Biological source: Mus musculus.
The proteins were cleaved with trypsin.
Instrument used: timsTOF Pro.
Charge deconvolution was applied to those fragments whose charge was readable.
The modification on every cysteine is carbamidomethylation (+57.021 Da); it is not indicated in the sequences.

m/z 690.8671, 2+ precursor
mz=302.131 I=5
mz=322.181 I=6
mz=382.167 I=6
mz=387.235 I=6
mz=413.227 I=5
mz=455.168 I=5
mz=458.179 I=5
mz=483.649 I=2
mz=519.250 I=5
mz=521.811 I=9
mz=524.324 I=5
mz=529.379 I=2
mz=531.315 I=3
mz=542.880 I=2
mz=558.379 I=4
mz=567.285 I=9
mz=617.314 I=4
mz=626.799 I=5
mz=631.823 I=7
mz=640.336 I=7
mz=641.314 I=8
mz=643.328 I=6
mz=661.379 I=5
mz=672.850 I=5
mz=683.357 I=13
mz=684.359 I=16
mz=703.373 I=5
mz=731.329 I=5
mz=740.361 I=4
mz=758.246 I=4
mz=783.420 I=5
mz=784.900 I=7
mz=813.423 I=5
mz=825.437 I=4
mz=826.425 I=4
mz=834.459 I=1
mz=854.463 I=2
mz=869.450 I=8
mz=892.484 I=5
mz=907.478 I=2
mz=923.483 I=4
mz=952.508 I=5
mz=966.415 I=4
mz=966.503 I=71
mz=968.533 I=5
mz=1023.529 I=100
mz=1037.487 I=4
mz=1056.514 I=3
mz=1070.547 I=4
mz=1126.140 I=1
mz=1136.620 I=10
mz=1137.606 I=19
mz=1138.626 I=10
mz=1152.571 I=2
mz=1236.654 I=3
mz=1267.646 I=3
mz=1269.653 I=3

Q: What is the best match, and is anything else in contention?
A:
* LMLGPSVFDVFR | almost certain, 99%

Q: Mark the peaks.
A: 322.18 -> y2, 683.36 -> y5, 869.45 -> y7, 966.50 -> y8, 1023.53 -> y9, 1136.62 -> y10, 1267.65 -> y11, 519.25 -> y4-NH3